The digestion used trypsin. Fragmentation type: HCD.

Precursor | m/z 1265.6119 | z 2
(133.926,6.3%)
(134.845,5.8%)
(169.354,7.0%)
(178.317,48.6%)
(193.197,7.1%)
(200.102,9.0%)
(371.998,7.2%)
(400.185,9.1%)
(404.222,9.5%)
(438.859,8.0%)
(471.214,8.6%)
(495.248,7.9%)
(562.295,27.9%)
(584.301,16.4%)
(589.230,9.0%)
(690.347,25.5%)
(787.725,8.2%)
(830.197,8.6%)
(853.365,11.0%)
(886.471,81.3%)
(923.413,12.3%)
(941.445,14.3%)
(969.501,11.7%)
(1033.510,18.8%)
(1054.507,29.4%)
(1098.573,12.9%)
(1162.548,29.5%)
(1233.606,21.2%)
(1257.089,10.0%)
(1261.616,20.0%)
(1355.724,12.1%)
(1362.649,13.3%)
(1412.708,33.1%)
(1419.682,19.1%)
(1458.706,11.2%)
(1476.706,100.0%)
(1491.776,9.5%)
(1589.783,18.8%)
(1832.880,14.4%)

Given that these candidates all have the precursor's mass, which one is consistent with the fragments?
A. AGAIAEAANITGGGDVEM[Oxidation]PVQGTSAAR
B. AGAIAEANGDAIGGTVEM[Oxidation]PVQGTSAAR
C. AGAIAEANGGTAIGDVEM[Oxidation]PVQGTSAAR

B, which is AGAIAEANGDAIGGTVEM[Oxidation]PVQGTSAAR. Totals of matched b and y ions: 9 for A, 16 for B and 10 for C.

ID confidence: secure, 99%
Marked peaks: 200.102 [b3], 404.222 [y4], 495.248 [b6-H2O], 562.295 [y6], 584.301 [b7], 690.347 [y7], 853.365 [b10-NH3], 886.471 [y9], 923.413 [b11-H2O], 941.445 [b11], 969.501 [y10-CH4SO], 1033.510 [y10], 1054.507 [b12], 1162.548 [y11], 1233.606 [p-CH4SO++], 1257.089 [p-NH3++], 1261.616 [y12], 1362.649 [y13], 1412.708 [y15-CH4SO], 1419.682 [y14], 1458.706 [y15-H2O], 1476.706 [y15], 1589.783 [y16], 1832.880 [y19]